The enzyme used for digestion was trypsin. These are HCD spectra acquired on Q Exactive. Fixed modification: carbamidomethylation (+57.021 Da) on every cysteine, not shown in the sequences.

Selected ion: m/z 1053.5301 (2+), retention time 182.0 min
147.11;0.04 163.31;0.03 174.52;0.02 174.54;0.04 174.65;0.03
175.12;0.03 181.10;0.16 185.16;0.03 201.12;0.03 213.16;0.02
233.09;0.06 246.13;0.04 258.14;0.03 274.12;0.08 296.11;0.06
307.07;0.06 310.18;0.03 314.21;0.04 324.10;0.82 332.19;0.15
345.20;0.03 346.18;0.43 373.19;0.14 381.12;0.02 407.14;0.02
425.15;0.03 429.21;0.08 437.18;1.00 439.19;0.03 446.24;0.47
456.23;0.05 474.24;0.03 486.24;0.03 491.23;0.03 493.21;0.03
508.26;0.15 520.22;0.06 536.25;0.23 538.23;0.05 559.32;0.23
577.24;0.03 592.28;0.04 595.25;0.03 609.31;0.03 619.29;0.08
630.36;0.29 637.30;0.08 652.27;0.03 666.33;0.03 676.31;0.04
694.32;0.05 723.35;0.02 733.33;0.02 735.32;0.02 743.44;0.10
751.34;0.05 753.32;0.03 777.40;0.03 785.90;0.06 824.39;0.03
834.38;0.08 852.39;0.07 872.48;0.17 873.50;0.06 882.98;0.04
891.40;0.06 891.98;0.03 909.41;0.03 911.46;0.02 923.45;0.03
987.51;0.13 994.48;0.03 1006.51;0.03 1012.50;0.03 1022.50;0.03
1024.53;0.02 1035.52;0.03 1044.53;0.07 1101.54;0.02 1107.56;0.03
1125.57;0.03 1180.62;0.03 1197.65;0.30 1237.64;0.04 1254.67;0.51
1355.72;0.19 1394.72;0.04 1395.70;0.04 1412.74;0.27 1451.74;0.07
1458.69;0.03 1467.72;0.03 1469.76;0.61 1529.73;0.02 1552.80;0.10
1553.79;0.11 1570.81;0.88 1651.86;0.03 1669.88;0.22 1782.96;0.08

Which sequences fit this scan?
YCLVTGGTGPLDELAINGQK
Assignment confidence: very strong

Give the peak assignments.
147.11 y_1, 185.16 LV-CO internal, 201.12 VT internal, 213.16 LV internal, 246.13 CL-CO internal, 258.14 y_2-NH3, 274.12 CL internal, 296.11 a_2, 314.21 LVT internal, 324.10 b_2, 332.19 y_3, 373.19 CLV internal, 429.21 y_4-NH3, 437.18 b_3, 446.24 y_4, 474.24 CLVT internal, 508.26 a_4, 536.25 b_4, 559.32 y_5, 609.31 a_5, 619.29 b_5-H2O, 630.36 y_6, 637.30 b_5, 666.33 a_6, 676.31 b_6-H2O, 694.32 b_6, 723.35 a_7, 733.33 b_7-H2O, 743.44 y_7, 751.34 b_7, 785.90 y_16(2+), 824.39 a_8, 834.38 b_8-H2O, 852.39 b_8, 872.48 y_8, 882.98 y_18-H2O(2+), 891.40 b_9-H2O, 891.98 y_18(2+), 909.41 b_9, 987.51 y_9, 1044.53 precursor-H2O(2+), 1101.54 b_11-H2O, 1180.62 y_11-NH3, 1197.65 y_11, 1237.64 y_12-NH3, 1254.67 y_12, 1355.72 y_13, 1394.72 y_14-H2O, 1395.70 y_14-NH3, 1412.74 y_14, 1451.74 y_15-H2O, 1458.69 b_14-H2O, 1469.76 y_15, 1529.73 b_15-H2O, 1552.80 y_16-H2O, 1553.79 y_16-NH3, 1570.81 y_16, 1651.86 y_17-H2O, 1669.88 y_17, 1782.96 y_18

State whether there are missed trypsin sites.
Count: 0.

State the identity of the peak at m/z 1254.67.
m/z 1254.67 represents y_12, namely the last 12 residues (GPLDELAINGQK), charge 1+.

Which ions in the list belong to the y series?
y1, y3, y4, y5, y6, y7, y8, y9, y11, y12, y13, y14, y15, y16, y17 and y18.

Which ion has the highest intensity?
The ion at m/z 437.18 is b_3, corresponding to the first 3 residues (YCL), charge 1+.